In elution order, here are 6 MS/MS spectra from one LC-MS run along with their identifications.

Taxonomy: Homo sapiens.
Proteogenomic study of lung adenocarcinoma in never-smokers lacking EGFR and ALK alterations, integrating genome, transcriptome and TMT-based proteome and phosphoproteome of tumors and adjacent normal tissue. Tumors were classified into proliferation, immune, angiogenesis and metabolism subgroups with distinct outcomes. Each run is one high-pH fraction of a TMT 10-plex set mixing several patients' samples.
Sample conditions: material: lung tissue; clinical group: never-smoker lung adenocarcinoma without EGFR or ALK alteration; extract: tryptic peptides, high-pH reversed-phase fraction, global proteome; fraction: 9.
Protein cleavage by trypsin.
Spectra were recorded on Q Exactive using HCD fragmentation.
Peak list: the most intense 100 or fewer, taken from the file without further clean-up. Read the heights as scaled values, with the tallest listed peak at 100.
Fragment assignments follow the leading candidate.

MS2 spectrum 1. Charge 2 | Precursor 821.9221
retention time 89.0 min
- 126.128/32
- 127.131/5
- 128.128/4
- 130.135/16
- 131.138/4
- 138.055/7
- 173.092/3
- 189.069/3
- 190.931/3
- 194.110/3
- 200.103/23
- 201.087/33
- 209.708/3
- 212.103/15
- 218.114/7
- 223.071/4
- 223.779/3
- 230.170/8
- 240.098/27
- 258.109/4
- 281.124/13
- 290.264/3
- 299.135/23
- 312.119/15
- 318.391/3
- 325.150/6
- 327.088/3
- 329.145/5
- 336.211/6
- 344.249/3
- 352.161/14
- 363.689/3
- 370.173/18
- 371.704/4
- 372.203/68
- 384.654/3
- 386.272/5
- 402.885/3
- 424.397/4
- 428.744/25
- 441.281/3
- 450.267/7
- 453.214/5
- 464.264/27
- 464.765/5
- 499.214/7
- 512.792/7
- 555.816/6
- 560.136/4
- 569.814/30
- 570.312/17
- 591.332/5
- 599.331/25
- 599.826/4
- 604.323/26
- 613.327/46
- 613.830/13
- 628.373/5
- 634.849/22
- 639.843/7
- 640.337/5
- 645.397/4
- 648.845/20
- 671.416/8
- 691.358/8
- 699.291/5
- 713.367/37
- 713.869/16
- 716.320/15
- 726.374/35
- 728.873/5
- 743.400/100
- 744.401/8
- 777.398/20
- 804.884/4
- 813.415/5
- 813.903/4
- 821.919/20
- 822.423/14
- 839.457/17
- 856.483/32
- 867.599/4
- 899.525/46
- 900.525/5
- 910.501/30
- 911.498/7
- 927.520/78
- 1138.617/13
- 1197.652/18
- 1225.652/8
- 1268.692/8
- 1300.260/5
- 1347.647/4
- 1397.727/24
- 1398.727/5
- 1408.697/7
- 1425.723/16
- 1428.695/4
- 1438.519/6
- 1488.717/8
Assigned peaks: 218.114 = y2 | 716.320 = y7 | 386.272 = b1 | 628.373 = b3 | 743.400 = b4 | 856.483 = b5 | 927.520 = b6 | 464.264 = b6++ | 512.792 = b7++ | 1138.617 = b8 | 569.814 = b8++ | 1225.652 = b9 | 613.327 = b9++ | 648.845 = b10++ | 1425.723 = b11 | 713.367 = b11++ | 777.398 = b12++ | 200.103 = y2-H2O | 201.087 = y2-NH3 | 329.145 = y3-H2O | 699.291 = y7-NH3 | 726.374 = b4-NH3 | 839.457 = b5-NH3 | 910.501 = b6-NH3 | 604.323 = b9-H2O++ | 639.843 = b10-H2O++ | 1408.697 = b11-NH3 | 899.525 = a6 | 1197.652 = a9 | 1397.727 = a11 | 813.415 = precursor-NH3++ | 821.919 = precursor++ | 212.103 = PN internal | 240.098 = EQ-H2O internal | 258.109 = EQ internal | 281.124 = PNS-H2O internal | 299.135 = PNS internal | 370.173 = APNS internal | 499.214 = PNSAE internal | 230.170 = intact tag | 126.128 = reporter ion | 127.131 = reporter ion | 128.128 = reporter ion | 130.135 = reporter ion | 131.138 = reporter ion | 464.765 = b6++ isotope | 570.312 = b8++ isotope | 613.830 = b9++ isotope | 713.869 = b11++ isotope | 744.401 = b4 isotope | 822.423 = precursor++ isotope | 900.525 = a6 isotope | 911.498 = b6-NH3 isotope | 1398.727 = a11 isotope
Putative peptide: (tmt)-RNQDLAPNSAEQA (0.99)

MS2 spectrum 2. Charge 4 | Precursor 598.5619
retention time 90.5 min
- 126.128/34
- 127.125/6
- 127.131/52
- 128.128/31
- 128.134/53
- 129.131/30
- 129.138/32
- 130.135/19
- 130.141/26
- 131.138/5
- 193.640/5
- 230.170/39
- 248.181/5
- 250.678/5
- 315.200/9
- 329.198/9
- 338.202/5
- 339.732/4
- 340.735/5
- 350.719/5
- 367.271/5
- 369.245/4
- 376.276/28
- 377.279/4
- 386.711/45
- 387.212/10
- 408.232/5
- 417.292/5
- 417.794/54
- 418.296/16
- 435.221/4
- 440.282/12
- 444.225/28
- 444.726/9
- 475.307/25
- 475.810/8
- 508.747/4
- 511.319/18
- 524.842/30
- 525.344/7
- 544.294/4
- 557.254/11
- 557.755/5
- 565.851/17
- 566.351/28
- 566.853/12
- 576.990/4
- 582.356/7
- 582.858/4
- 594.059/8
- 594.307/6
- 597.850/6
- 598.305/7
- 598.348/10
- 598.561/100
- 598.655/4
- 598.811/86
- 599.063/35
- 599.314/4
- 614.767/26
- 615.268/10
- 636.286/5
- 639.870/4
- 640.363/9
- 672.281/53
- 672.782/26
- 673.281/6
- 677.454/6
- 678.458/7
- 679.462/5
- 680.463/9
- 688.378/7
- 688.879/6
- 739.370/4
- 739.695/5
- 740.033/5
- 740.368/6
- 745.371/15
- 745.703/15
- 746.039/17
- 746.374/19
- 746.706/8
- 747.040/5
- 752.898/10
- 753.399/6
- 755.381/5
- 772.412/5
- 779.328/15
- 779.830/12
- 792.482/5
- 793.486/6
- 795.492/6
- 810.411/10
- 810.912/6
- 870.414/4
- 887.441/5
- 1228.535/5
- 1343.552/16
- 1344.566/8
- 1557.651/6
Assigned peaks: 376.276 = y1 | 367.271 = y2++ | 417.794 = y3++ | 475.307 = y4++ | 524.842 = y5++ | 582.356 = y6++ | 639.870 = y7++ | 688.378 = y8++ | 752.898 = y9++ | 810.411 = y10++ | 193.640 = b1++ | 329.198 = b4++ | 772.412 = b5 | 386.711 = b5++ | 887.441 = b6 | 444.225 = b6++ | 508.747 = b7++ | 557.254 = b8++ | 1228.535 = b9 | 614.767 = b9++ | 1343.552 = b10 | 672.281 = b10++ | 1557.651 = b12 | 779.328 = b12++ | 440.282 = b2-NH3 | 511.319 = b3-NH3 | 640.363 = b4-NH3 | 870.414 = b6-NH3 | 435.221 = b6-H2O++ | 594.059 = precursor-H2O++++ | 594.307 = precursor-NH3++++ | 598.561 = precursor++++ | 230.170 = intact tag | 126.128 = reporter ion | 127.125 = reporter ion | 127.131 = reporter ion | 128.128 = reporter ion | 128.134 = reporter ion | 129.131 = reporter ion | 129.138 = reporter ion | 130.135 = reporter ion | 130.141 = reporter ion | 131.138 = reporter ion | 377.279 = y1 isotope | 387.212 = b5++ isotope | 418.296 = y3++ isotope | 444.726 = b6++ isotope | 475.810 = y4++ isotope | 525.344 = y5++ isotope | 557.755 = b8++ isotope | 582.858 = y6++ isotope | 598.811 = precursor++++ isotope | 599.063 = precursor++++ 2nd isotope | 599.314 = precursor++++ 3rd isotope | 615.268 = b9++ isotope | 672.782 = b10++ isotope | 673.281 = b10++ 2nd isotope | 688.879 = y8++ isotope | 753.399 = y9++ isotope | 779.830 = b12++ isotope | 810.912 = y10++ isotope | 1344.566 = b10 isotope
Putative peptide: (tmt)-RAAEDDED(-h2o)DDVDTK(tmt)K(tmt) (0.85)

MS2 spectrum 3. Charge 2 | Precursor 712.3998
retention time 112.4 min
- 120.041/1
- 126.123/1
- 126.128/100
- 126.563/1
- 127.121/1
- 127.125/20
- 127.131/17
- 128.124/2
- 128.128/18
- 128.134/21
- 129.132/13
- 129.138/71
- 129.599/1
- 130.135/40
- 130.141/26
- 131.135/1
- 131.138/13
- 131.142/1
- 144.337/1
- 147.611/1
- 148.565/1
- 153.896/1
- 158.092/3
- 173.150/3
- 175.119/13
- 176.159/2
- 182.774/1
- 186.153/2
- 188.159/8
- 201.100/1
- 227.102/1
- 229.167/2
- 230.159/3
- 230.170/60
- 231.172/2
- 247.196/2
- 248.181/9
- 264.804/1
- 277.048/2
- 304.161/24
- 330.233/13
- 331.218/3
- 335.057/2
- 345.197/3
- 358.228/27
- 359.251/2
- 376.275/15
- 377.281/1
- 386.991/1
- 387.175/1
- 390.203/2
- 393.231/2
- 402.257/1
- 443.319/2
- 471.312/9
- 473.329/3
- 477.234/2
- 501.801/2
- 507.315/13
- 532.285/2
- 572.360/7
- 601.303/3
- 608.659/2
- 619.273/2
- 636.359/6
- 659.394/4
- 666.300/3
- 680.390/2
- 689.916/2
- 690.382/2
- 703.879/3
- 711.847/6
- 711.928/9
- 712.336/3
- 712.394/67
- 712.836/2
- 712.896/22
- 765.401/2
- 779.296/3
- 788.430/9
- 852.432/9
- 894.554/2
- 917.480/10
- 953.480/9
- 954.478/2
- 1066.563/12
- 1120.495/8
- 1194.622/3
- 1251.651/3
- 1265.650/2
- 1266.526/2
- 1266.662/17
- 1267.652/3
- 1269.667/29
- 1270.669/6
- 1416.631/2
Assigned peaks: 376.275 = y1 | 507.315 = y2 | 636.359 = y3 | 765.401 = y4 | 852.432 = y5 | 953.480 = y6 | 1066.563 = y7 | 358.228 = b1 | 471.312 = b2 | 572.360 = b3 | 659.394 = b4 | 788.430 = b5 | 917.480 = b6 | 359.251 = y1-NH3 | 330.233 = a1 | 443.319 = a2 | 703.879 = precursor-NH3++ | 712.394 = precursor++ | 230.170 = intact tag | 126.123 = reporter ion | 126.128 = reporter ion | 127.121 = reporter ion | 127.125 = reporter ion | 127.131 = reporter ion | 128.124 = reporter ion | 128.128 = reporter ion | 128.134 = reporter ion | 129.132 = reporter ion | 129.138 = reporter ion | 130.135 = reporter ion | 130.141 = reporter ion | 131.135 = reporter ion | 131.138 = reporter ion | 131.142 = reporter ion | 231.172 = intact tag isotope | 377.281 = y1 isotope | 712.896 = precursor++ isotope | 954.478 = y6 isotope
Putative peptide: (tmt)-QLTSEEMK(tmt) (0.99)

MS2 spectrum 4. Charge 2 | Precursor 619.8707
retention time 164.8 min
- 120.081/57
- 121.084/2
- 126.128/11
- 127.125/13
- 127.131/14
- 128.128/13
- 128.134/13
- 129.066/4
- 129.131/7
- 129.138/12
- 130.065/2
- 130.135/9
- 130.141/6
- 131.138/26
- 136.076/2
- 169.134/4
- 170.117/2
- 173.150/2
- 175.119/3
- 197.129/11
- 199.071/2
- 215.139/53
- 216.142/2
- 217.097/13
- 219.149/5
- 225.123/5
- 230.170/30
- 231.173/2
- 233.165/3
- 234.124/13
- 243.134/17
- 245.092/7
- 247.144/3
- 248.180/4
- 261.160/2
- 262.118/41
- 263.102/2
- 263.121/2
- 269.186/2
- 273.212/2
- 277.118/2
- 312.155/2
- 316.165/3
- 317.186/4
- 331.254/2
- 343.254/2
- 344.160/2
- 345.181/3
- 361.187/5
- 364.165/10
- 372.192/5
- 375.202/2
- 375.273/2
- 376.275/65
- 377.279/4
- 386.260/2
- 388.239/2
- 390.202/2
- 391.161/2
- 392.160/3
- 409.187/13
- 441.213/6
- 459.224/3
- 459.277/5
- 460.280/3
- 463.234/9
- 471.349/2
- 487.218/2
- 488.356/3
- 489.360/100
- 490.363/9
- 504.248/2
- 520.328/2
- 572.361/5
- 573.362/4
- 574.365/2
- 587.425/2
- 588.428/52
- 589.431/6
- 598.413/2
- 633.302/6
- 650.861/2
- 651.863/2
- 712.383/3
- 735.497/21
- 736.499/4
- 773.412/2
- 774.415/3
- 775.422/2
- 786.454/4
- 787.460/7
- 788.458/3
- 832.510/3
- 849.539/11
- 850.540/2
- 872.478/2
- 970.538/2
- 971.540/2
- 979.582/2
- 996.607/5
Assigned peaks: 376.275 = y1 | 489.360 = y2 | 588.428 = y3 | 735.497 = y4 | 849.539 = y5 | 996.607 = y6 | 243.134 = b2 | 390.202 = b3 | 504.248 = b4 | 471.349 = y2-H2O | 832.510 = y5-NH3 | 979.582 = y6-NH3 | 225.123 = b2-H2O | 372.192 = b3-H2O | 487.218 = b4-NH3 | 633.302 = b5-H2O | 215.139 = a2 | 219.149 = FV-CO internal | 233.165 = IF-CO internal | 234.124 = FN-CO internal | 247.144 = FV internal | 261.160 = IF internal | 262.118 = FN internal | 361.187 = NFV internal | 375.202 = IFN internal | 409.187 = FNF internal | 120.081 = imm F | 230.170 = intact tag | 126.128 = reporter ion | 127.125 = reporter ion | 127.131 = reporter ion | 128.128 = reporter ion | 128.134 = reporter ion | 129.131 = reporter ion | 129.138 = reporter ion | 130.135 = reporter ion | 130.141 = reporter ion | 131.138 = reporter ion | 121.084 = imm F isotope | 216.142 = a2 isotope | 231.173 = intact tag isotope | 263.121 = FN internal isotope | 377.279 = y1 isotope | 490.363 = y2 isotope | 589.431 = y3 isotope | 736.499 = y4 isotope | 850.540 = y5 isotope
Putative peptide: EIFNFVLK(tmt) (0.99)

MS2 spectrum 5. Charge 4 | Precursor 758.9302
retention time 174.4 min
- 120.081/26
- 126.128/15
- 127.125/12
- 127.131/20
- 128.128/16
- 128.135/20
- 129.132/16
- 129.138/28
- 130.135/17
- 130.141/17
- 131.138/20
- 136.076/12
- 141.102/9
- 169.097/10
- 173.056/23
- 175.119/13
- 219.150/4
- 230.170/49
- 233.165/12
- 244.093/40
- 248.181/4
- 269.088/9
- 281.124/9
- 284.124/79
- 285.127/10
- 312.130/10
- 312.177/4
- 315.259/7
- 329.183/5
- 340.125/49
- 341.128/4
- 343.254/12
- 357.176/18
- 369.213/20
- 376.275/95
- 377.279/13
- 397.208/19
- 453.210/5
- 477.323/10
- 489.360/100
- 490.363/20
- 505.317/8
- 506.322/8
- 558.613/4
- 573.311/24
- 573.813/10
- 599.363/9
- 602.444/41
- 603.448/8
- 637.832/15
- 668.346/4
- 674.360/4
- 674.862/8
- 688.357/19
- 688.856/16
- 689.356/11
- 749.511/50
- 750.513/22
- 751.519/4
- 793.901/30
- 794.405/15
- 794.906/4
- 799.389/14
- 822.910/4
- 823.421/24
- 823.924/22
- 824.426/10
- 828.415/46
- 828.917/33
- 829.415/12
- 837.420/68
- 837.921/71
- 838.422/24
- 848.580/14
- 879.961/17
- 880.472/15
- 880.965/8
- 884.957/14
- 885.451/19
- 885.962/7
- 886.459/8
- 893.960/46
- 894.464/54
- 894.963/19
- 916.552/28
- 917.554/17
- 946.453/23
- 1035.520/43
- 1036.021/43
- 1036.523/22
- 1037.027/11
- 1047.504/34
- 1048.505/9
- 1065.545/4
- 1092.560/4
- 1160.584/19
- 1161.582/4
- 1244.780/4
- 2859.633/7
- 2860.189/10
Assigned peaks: 376.275 = y1 | 489.360 = y2 | 602.444 = y3 | 749.511 = y4 | 848.580 = y5 | 1244.780 = y9 | 343.254 = b1 | 573.311 = b8++ | 637.832 = b9++ | 688.357 = b10++ | 793.901 = b12++ | 837.420 = b13++ | 893.960 = b14++ | 1035.520 = b17++ | 828.415 = b13-H2O++ | 884.957 = b14-H2O++ | 885.451 = b14-NH3++ | 315.259 = a1 | 141.102 = PA-CO internal | 169.097 = PA internal | 173.056 = GD internal | 284.124 = PAD internal | 369.213 = SIPA internal | 397.208 = IPAD internal | 120.081 = imm F | 230.170 = intact tag | 126.128 = reporter ion | 127.125 = reporter ion | 127.131 = reporter ion | 128.128 = reporter ion | 128.135 = reporter ion | 129.132 = reporter ion | 129.138 = reporter ion | 130.135 = reporter ion | 130.141 = reporter ion | 131.138 = reporter ion | 285.127 = PAD internal isotope | 377.279 = y1 isotope | 490.363 = y2 isotope | 573.813 = b8++ isotope | 603.448 = y3 isotope | 688.856 = b10++ isotope | 689.356 = b10++ 2nd isotope | 750.513 = y4 isotope | 751.519 = y4 2nd isotope | 794.405 = b12++ isotope | 794.906 = b12++ 2nd isotope | 828.917 = b13-H2O++ isotope | 829.415 = b13-H2O++ 2nd isotope | 837.921 = b13++ isotope | 838.422 = b13++ 2nd isotope | 894.464 = b14++ isotope | 894.963 = b14++ 2nd isotope | 1036.021 = b17++ isotope | 1036.523 = b17++ 2nd isotope | 1037.027 = b17++ 3rd isotope
Putative peptide: (tmt)-ITFPREGDETPNSIPADIVFIIK(tmt) at M+2 (0.99)

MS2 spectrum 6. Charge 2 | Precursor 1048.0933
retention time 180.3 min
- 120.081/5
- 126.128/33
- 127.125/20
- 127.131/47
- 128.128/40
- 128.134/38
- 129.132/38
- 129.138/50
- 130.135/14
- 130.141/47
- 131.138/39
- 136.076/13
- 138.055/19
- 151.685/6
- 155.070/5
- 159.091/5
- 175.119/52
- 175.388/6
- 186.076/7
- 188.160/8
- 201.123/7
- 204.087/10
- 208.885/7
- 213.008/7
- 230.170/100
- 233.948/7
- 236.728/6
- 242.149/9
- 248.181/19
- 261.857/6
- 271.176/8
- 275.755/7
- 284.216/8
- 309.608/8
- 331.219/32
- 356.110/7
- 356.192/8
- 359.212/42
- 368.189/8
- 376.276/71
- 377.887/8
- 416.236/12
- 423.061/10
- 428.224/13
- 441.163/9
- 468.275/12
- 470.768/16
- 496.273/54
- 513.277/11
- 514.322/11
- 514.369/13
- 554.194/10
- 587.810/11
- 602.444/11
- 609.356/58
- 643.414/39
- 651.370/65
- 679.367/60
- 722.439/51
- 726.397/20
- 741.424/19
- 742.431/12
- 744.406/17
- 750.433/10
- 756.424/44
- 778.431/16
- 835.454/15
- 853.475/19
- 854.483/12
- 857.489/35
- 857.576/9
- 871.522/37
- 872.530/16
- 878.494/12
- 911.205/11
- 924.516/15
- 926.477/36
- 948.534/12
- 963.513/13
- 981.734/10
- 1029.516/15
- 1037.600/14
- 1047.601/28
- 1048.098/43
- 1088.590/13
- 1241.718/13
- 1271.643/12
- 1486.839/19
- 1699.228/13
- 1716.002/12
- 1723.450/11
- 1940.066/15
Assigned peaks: 175.119 = y1 | 514.369 = y4 | 643.414 = y5 | 871.522 = y7 | 1241.718 = y11 | 359.212 = b1 | 496.273 = b2 | 609.356 = b3 | 722.439 = b4 | 853.475 = b5 | 924.516 = b6 | 1037.600 = b7 | 726.397 = b11++ | 271.176 = y2-NH3 | 331.219 = a1 | 468.275 = a2 | 1047.601 = precursor++ | 230.170 = intact tag | 126.128 = reporter ion | 127.125 = reporter ion | 127.131 = reporter ion | 128.128 = reporter ion | 128.134 = reporter ion | 129.132 = reporter ion | 129.138 = reporter ion | 130.135 = reporter ion | 130.141 = reporter ion | 131.138 = reporter ion | 854.483 = b5 isotope | 872.530 = y7 isotope | 1048.098 = precursor++ isotope
Putative peptide: (tmt)-EHLLMALADLDELLIR at M+1 (0.99)